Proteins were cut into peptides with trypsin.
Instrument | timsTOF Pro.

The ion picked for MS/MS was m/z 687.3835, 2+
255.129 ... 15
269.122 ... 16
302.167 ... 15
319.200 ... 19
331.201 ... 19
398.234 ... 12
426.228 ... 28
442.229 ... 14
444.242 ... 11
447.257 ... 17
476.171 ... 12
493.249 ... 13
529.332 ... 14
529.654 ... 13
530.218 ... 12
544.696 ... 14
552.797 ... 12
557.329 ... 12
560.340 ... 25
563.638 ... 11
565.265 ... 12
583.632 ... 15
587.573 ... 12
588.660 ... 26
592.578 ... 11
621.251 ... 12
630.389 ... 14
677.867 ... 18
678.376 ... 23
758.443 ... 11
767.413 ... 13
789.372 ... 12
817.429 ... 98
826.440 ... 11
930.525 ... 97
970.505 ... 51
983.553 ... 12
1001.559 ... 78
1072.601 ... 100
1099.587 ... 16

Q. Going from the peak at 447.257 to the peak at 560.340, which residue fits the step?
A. Between the peaks lies a gap of 113.083, matching leucine or isoleucine (L/I), for which the residue mass is 113.084.

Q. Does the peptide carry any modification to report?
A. No, none to report.

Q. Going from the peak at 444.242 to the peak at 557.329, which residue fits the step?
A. The step is 113.087; leucine or isoleucine (L/I) has residue mass 113.084 and matches it.

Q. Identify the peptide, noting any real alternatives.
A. TSLAALEQIQTAK
Probability: 99%

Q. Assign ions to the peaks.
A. 302.167 b3, 319.200 y3, 426.228 b5-18, 442.229 int ALEQ, 444.242 b5, 447.257 y4, 529.332 a6, 557.329 b6, 560.340 y5, 678.376 precursor-18^2+, 817.429 y7, 930.525 y8, 983.553 y9-18, 1001.559 y9, 1072.601 y10

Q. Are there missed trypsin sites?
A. None were missed.

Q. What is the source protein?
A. GRIP1 associated protein 1 (GRIPAP1, A0A3Q1N3E6), residues 381 to 393.

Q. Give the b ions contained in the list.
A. b3, b5 and b6.

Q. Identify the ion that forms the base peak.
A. m/z 1072.601 is assigned as y10, that is, the last 10 residues (AALEQIQTAK), charge 1+.